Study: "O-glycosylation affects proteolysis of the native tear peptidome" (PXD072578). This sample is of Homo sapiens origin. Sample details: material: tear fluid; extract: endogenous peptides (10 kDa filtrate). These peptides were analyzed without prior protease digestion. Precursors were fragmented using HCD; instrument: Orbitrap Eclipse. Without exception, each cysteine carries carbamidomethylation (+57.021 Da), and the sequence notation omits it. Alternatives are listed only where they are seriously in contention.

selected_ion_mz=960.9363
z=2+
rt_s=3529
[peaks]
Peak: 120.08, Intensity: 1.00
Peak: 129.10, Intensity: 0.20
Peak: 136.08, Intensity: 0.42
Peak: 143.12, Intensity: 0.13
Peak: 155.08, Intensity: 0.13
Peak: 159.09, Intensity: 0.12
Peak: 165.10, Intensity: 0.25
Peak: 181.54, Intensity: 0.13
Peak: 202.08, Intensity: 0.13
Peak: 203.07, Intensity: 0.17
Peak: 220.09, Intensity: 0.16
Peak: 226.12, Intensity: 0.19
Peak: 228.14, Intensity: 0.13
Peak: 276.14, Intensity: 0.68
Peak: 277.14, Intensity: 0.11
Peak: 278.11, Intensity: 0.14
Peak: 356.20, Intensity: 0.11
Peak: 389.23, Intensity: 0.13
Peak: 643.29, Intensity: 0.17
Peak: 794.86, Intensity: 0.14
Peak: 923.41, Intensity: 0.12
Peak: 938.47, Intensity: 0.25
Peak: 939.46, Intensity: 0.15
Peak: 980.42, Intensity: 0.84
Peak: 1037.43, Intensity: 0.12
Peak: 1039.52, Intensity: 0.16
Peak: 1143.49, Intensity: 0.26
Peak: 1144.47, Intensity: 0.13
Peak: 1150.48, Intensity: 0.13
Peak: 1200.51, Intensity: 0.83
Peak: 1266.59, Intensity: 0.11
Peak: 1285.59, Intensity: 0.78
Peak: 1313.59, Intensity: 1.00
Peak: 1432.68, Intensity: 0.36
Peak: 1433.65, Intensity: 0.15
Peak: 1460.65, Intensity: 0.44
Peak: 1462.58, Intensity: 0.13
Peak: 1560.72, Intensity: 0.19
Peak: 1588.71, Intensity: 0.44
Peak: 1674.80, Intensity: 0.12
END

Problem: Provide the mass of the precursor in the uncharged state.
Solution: 1919.858 Da [(m/z − 1.00728) × 2].

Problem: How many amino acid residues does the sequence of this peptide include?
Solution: 17 amino acid residues.

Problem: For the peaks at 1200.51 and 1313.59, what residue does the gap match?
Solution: Gap: 113.08 | Match: leucine or isoleucine (L/I) | Residue mass: 113.08

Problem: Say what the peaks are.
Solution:
mz,ion
120.08,imm. F
1313.59,b12
980.42,b9
1200.51,b11
1285.59,a12
276.14,internal FQ
1460.65,b13
1588.71,b14
136.08,imm. Y
1143.49,b10
1560.72,a14
203.07,y2-NH3
220.09,y2
278.11,b2
794.86,b14 2+
228.14,internal IN
202.08,y2-H2O

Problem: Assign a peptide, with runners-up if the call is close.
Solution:
1. YNAGDRSTDYGIFQINS (firm)

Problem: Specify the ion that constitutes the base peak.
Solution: The signal at m/z 120.08 is annotated imm. F: the immonium ion of phenylalanine.

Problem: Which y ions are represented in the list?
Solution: y2.

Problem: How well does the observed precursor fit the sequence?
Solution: That is an error of -3.6 ppm, since the calculated m/z is 960.9398.